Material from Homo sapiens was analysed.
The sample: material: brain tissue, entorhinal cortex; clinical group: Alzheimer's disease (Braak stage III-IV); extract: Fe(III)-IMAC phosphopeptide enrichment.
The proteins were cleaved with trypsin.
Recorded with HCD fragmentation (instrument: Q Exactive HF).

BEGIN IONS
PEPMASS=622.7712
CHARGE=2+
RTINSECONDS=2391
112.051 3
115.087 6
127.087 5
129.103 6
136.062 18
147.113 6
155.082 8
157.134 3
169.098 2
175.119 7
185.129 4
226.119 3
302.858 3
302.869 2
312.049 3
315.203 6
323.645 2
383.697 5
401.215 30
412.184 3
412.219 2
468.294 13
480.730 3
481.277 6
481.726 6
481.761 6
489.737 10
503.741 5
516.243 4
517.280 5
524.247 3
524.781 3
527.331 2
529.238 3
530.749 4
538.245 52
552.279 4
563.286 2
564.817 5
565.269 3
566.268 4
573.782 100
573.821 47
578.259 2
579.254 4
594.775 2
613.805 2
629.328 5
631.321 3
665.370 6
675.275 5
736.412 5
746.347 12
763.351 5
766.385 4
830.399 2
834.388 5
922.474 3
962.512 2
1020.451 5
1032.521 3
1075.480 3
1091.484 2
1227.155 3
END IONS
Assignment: VS[+79.9663]PDHLDPER
Match probability: 99%
Not ruled out: none close
PTMs: phosphorylation on S2 | Mass error: +3.5 ppm | Explained intensity: 38% | Bonds covered: 6 of 9 | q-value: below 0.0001 | From protein: Zinc finger FYVE domain-containing protein 26 (ZFYVE26, Q68DK2)
Fragment assignments:
175.119	y1 +R
401.215	y3 +PE
516.243	y4 +D
629.328	y5 +L
766.385	y6 +H
383.697	y6²⁺
489.737	y8²⁺ +PD
480.730	y8-H2O²⁺
524.247	y9-H3PO4²⁺
169.098	b2-H3PO4
631.321	b6-H3PO4
746.347	b7-H3PO4
573.782	prec-H3PO4²⁺
578.259	int. PDHLD